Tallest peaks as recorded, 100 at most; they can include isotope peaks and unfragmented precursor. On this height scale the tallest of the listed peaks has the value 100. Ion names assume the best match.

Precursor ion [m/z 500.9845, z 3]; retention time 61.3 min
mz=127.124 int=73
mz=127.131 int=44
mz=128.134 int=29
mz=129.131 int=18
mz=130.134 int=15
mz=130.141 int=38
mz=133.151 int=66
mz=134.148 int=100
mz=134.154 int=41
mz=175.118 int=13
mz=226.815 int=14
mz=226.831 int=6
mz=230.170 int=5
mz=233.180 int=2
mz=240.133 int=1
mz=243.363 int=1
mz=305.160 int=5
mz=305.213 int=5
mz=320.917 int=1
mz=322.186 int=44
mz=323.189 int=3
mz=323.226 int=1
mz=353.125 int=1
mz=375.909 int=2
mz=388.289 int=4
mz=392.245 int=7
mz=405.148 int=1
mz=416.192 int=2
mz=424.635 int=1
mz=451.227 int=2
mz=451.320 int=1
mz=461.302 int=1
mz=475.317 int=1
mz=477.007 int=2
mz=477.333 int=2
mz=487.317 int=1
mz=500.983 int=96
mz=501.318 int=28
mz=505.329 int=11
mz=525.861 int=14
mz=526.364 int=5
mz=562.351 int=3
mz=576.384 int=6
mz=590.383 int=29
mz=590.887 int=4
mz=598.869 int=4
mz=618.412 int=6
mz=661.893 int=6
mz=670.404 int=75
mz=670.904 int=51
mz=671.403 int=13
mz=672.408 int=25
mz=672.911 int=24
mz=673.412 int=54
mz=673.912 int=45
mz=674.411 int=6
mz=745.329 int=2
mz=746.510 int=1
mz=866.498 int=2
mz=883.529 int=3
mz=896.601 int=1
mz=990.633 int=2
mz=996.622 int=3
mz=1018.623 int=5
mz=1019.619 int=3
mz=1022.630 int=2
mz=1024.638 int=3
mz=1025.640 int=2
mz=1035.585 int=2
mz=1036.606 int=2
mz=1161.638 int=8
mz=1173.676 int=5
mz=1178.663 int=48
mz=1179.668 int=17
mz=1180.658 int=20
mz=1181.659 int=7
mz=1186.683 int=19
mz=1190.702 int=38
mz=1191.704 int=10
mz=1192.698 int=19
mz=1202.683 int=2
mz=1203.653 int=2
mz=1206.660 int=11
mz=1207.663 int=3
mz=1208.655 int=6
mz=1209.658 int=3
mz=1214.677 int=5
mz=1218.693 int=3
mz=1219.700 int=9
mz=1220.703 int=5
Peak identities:
* 175.118 = y1 +R
* 322.186 = y2 +F
* 451.227 = y3 +E
* 883.529 = y4 +K[+304.2071]
* 996.622 = y5 +I
* 392.245 = b1 +[+304.2071]-S
* 505.329 = b2 +I
* 618.412 = b3 +I
* 525.861 = b4++ +K[+304.2071]
* 590.383 = b5++ +E
* 305.160 = y2-NH3
* 866.498 = y4-NH3
* 487.317 = b2-H2O
* 477.333 = a2
* 500.983 = p+++
* 305.213 = cleaved tag
* 127.124 = reporter ion
* 127.131 = reporter ion
* 128.134 = reporter ion
* 129.131 = reporter ion
* 130.134 = reporter ion
* 130.141 = reporter ion
* 133.151 = reporter ion
* 134.148 = reporter ion
* 134.154 = reporter ion
* 323.189 = y2 isotope
* 501.318 = p+++ isotope
* 526.364 = b4++ isotope
* 590.887 = b5++ isotope
Proposed sequence: [+304.2071]-SIIK[+304.2071]EFR
Match confidence: 0.99
Theoretical neutral mass: 1499.9321 Da; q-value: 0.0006; Measured neutral mass: 1499.932 Da

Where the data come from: enzyme=trypsin. Run on Orbitrap Fusion Lumos.